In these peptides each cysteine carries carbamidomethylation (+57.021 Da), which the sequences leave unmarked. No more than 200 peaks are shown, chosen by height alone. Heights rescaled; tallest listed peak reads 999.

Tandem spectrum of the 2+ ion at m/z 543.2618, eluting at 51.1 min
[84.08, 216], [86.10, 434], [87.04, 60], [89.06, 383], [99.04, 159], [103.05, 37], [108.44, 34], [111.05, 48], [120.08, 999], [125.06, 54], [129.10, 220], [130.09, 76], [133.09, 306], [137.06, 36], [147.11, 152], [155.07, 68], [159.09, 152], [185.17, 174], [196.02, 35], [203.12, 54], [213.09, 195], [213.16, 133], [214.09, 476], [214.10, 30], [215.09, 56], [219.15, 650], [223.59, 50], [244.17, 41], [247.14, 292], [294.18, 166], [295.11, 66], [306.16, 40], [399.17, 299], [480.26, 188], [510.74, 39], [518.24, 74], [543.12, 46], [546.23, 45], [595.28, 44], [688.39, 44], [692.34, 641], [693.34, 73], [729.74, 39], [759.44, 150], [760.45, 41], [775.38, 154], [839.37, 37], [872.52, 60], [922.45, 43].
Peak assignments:
y1 +K 147.11
y2 +F 294.18
y3 +W 480.26
y4 +D 595.28
y5 +P 692.34
y6 +M(+15.99) 839.37
b2 +VF 247.14
y1-H2O 129.10
y1-NH3 130.09
y6-CH4SO 775.38
a2 219.15
PD internal 213.09
FM(+15.99) internal 295.11
PDW internal 399.17
PDWF internal 546.23
imm K-NH3 84.08
imm F 120.08
imm W 159.09
y5 isotope 693.34
Assignment: VFM(+15.99)PDWFK (almost certain)
Chemical formula: C54H72N10O12S; Precursor mass error: +3.6 ppm; Bond coverage: 6 of 7; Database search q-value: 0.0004; From protein: Dienelactone hydrolase domain-containing protein (SMACR_05023, A0A8S9A2Q1); Position in protein: 159-166; Taxon: Sordaria macrospora; Order not fixed by the main ion series: V1-F2

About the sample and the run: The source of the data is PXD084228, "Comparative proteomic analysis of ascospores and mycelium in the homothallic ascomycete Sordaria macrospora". The analysed material came from Sordaria macrospora. Conditions of this sample: genotype: wild type; medium: SWG medium. The enzyme used for digestion was trypsin. The instrument in this experiment was Q Exactive HF; ions were fragmented by HCD.